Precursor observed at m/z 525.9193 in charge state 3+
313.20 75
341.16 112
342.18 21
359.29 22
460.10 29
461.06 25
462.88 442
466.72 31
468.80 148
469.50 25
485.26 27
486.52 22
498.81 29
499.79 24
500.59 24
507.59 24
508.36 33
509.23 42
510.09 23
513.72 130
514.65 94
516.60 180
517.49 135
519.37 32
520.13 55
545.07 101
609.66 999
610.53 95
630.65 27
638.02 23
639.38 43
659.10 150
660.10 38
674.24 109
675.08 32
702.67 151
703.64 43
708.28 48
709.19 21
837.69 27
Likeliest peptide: GDSVERPPVWM[Oxidation]MR (prob. 55%); alternatively GDSVERPPVWMM[Oxidation]R (prob. 35%)
These differ only in where the modification sits.
Neutral mass: 1574.736 Da
Annotation for the first candidate:
313.20 75 ?
341.16 112 b4-H2O
342.18 21 ?
359.29 22 b4
460.10 29 ?
461.06 25 ?
462.88 442 y11-H2O^3+
466.72 31 y7^2+
468.80 148 y11^3+
469.50 25 ?
485.26 27 ?
486.52 22 ?
498.81 29 ?
499.79 24 ?
500.59 24 ?
507.59 24 ?
508.36 33 ?
509.23 42 ?
510.09 23 ?
513.72 130 ?
514.65 94 ?
516.60 180 ?
517.49 135 ?
519.37 32 ?
520.13 55 ?
545.07 101 y8^2+
609.66 999 y9^2+
610.53 95 ?
630.65 27 ?
638.02 23 ?
639.38 43 y4
659.10 150 y10^2+
660.10 38 ?
674.24 109 ?
675.08 32 ?
702.67 151 y11^2+
703.64 43 ?
708.28 48 ?
709.19 21 ?
837.69 27 ?

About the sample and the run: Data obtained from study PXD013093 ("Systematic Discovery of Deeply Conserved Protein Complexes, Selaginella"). The sample is from Selaginella moellendorffii. Recorded for this sample: run type: fraction series; material: green tissue; extract: native protein extract, size exclusion chromatography; fraction: SEC fraction 23. Digestion enzyme: trypsin. Mass spectrometer used: Orbitrap Fusion Lumos. Fragment m/z values are accurate only to about 0.5.